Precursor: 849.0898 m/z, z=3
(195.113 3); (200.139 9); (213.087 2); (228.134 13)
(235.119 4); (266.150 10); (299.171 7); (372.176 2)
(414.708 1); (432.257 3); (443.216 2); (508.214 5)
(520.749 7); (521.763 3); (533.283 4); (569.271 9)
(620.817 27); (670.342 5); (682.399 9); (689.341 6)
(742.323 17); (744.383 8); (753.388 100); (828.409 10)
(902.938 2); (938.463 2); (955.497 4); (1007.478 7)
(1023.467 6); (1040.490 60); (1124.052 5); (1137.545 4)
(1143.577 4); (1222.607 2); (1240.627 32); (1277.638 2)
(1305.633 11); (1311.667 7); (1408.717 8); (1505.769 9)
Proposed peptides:
1. NLAPHHASPDPPAPTSASDLHREK, probability 99%
Modifications: none | Elemental formula: C109H169N35O36 | Calculated monoisotopic mass: 2544.2469 Da | Mass error: +0.2 ppm | Intensity explained: 92% | Bond coverage: 15 of 23 | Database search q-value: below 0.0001 | Protein match: Nuclear receptor corepressor 2 (Ncor2, Q9WU42) | Protein positions: 1956-1979 | Taxon: Mus musculus
Peak annotations:
ion	m/z
y3+	432.257
y5+	682.399
y8+	955.497
y9++	521.763
y10+	1143.577
y11+	1240.627
y11++	620.817
y12+	1311.667
y13+	1408.717
y14+	1505.769
y14++	753.388
y17++	902.938
y18++	938.463
y21++	1124.052
b2+	228.134
b3+	299.171
b5+	533.283
b6+	670.342
b8+	828.409
b8++	414.708
b10+	1040.490
b10++	520.749
b11+	1137.545
b11++	569.271
b13+	1305.633
y11-H2O+	1222.607
y14-H2O++	744.383
b10-NH3+	1023.467
a2+	200.139
a13+	1277.638
internal-PP	195.113
internal-PD	213.087
internal-PH	235.119
internal-PPA	266.150
internal-PHH	372.176
internal-APHH	443.216

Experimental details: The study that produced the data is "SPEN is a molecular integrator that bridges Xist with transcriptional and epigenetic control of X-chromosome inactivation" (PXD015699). Taxonomy: Mus musculus. Sample details: material: nuclear extract; extract: GFP-trap immunoprecipitate. The proteins had been digested by trypsin. Setup: Q Exactive HF-X, HCD.